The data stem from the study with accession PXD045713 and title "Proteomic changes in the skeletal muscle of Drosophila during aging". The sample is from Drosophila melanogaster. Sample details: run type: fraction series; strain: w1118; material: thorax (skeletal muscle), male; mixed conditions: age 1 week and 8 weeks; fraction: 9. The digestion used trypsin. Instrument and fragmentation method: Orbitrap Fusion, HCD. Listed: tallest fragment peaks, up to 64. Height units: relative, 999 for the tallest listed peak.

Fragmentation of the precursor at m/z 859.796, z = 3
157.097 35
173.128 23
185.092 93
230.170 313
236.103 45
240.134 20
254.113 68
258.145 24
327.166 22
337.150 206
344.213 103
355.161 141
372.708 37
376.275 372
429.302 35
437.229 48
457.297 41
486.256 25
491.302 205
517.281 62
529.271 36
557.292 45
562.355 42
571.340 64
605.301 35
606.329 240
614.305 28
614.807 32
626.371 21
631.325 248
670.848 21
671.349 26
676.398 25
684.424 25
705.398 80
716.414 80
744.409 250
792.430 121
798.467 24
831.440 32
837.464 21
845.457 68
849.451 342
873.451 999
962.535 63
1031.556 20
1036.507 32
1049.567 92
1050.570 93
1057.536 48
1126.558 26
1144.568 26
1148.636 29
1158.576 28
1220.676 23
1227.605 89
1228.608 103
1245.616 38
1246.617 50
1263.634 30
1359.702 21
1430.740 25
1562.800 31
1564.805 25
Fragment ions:
ion	m/z
y1 +K[TMT6plex]	376.275
y2 +D	491.302
y3 +D	606.329
y4 +V	705.398
y5 +S	792.430
y6 +G	849.451
y7 +L	962.535
y8 +S	1049.567
y9 +V	1148.636
b3 +[TMT6plex]-GTE	517.281
b4 +N	631.325
b5 +I	744.409
b6 +E	873.451
b8 +PS	1057.536
b9 +S	1144.568
b10 +T	1245.616
y6-H2O	831.440
y8-H2O	1031.556
b9-H2O	1126.558
b10-H2O	1227.605
a5	716.414
a6	845.457
int(PS-CO)	157.097
int(PS)	185.092
int(AVS-H2O)	240.134
int(AVS)	258.145
int(PSSTL)	486.256
int(PSSTLA)	557.292
intact tag	230.170
y8 M+1	1050.570
b10-H2O M+1	1228.608
b10 M+1	1246.617
Best candidate: [TMT6plex]-GTENIEPSSTLAVSLGSVDDK[TMT6plex]
Confidence: firm
Monoisotopic mass: 2576.3587 Da
Intensity explained: 76%
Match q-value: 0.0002
Protein match: Transforming acidic coiled-coil protein, isoform K (tacc, A0A0B4JD97)
Position in protein: 741-761
Neutral mass: 2576.366 Da
Stretches of unproven order: G1-E3, P7-S8, L11-A12